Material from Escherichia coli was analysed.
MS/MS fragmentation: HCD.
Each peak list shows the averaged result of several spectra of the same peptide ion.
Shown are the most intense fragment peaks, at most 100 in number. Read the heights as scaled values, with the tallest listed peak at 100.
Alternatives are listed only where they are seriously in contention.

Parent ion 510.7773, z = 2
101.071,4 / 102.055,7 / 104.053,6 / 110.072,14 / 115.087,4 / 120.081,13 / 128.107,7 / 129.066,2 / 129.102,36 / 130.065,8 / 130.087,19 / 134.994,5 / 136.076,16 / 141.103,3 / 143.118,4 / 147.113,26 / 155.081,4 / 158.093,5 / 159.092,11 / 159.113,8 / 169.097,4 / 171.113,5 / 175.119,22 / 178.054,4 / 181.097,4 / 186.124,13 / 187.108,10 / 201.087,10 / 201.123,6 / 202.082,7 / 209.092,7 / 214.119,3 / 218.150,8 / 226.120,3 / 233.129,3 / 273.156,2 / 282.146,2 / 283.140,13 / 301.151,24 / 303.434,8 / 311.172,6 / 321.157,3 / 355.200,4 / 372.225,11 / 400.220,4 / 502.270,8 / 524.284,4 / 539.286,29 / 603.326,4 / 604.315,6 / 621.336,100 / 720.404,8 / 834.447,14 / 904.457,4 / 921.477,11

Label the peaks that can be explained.
ion	m/z
y1 +R	175.119
y4 +TTF	524.284
y5 +P	621.336
y5^2+	311.172
y6 +V	720.404
y7 +N	834.447
y8 +S	921.477
b2 +VS	187.108
b3 +N	301.151
b4 +V	400.220
y1-NH3	158.093
y5-H2O	603.326
y5-NH3	604.315
y8-NH3	904.457
b2-H2O	169.097
b3-H2O	283.140
a2	159.113
a3	273.156
a4	372.225
prec-NH3^2+	502.270
internal NV-CO	186.124
internal SN	202.082
internal NV	214.119
immonium F	120.081

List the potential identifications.
  VSNVPTTFR | 99%